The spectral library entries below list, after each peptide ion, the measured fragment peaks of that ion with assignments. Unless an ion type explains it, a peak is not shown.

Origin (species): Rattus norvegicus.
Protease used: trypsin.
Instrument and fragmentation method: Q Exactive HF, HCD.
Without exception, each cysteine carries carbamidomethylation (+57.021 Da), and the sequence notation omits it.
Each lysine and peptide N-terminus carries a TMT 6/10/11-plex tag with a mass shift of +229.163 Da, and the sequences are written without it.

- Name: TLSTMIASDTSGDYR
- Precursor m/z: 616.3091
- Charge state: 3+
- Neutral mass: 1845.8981
(104.053 47.02) "M immonium"
(136.076 17.91) "Y immonium"
(158.092 4.64) "y1-NH3"
(159.077 6.19) "internal-AS"
(175.119 25.00) "y1"
(203.066 4.24) "internal-SD"
(217.082 3.93) "internal-DT"
(230.171 26.42) "intact tag"
(321.156 4.28) "y2-NH3"
(331.218 4.78) "b1"
(338.183 86.62) "y2"
(444.303 6.57) "b2"
(510.229 10.82) "y4"
(531.335 10.57) "b3"
(597.263 18.42) "y5"
(604.386 5.64) "a4"
(614.373 28.76) "b4-H2O"
(632.383 75.88) "b4"
(680.302 3.52) "y6-H2O"
(698.312 32.64) "y6"
(745.410 16.48) "b5-H2O"
(763.424 100.00) "b5"
(795.323 3.79) "y7-H2O"
(813.337 16.88) "y7"
(876.509 17.82) "b6"
(882.354 8.47) "y8-H2O"
(900.368 32.86) "y8"
(947.541 6.38) "b7"
(953.391 12.41) "y9-H2O"
(971.408 29.39) "y9"
(1084.494 4.52) "y10"
Conf.: 99%

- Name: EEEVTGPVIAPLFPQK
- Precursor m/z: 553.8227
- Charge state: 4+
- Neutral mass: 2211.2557
(101.072 3.60) "Q immonium"
(102.055 3.81) "E immonium"
(120.081 94.53) "F immonium"
(155.082 4.49) "internal-GP"
(169.098 7.10) "internal-AP"
(169.134 21.72) "internal-PV-CO"
(183.150 15.81) "internal-PL-CO"
(197.130 10.04) "internal-PV"
(211.144 19.04) "internal-PL"
(226.119 8.95) "internal-PQ"
(230.171 16.77) "intact tag"
(254.151 5.30) "internal-GPV"
(282.181 7.76) "internal-IAP"
(292.683 9.89) "y3-NH3^2+"
(301.198 74.51) "y3^2+"
(310.210 7.52) "internal-PVI"
(358.213 8.56) "internal-PLF"
(374.733 7.17) "y4^2+"
(376.276 63.67) "y1"
(381.250 8.22) "internal-PVIA"
(487.311 11.35) "y2-NH3"
(504.336 34.33) "y2"
(589.304 4.13) "a3"
(601.388 100.00) "y3"
(617.300 51.27) "b3"
(688.374 4.64) "a4"
(716.368 30.49) "b4"
(748.456 8.60) "y4"
(799.403 5.47) "b5-H2O"
(817.417 15.94) "b5"
(856.417 6.58) "b6-H2O"
(874.437 36.69) "b6"
(958.589 12.70) "y6"
(1029.630 4.12) "y7"
(1070.561 16.92) "b8"
(1183.648 5.68) "b9"
(1254.674 7.82) "b10"
Conf.: 99%

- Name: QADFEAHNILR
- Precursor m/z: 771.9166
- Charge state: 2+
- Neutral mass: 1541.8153
(110.072 38.98) "H immonium"
(175.119 80.91) "y1"
(230.171 100.00) "intact tag"
(288.202 9.05) "y2"
(330.233 21.66) "a1"
(358.229 61.55) "b1"
(429.266 16.90) "b2"
(498.300 8.13) "y4-NH3"
(514.756 18.10) "b7^2+"
(515.322 12.35) "y4"
(544.293 94.20) "b3"
(571.776 50.95) "b8^2+"
(628.316 24.67) "b9^2+"
(652.383 8.29) "y5"
(684.856 12.91) "b10^2+"
(691.357 11.60) "b4"
(723.431 40.53) "y6"
(762.913 13.94) "p-H2O^2+"
(763.407 58.70) "p-NH3^2+"
(820.406 31.72) "b5"
(891.443 27.77) "b6"
(999.542 66.56) "y8"
(1028.493 12.03) "b7"
(1114.567 19.95) "y9"
(1142.551 8.97) "b8"
(1185.607 36.81) "y10"
(1255.619 9.94) "b9"
Conf.: 99%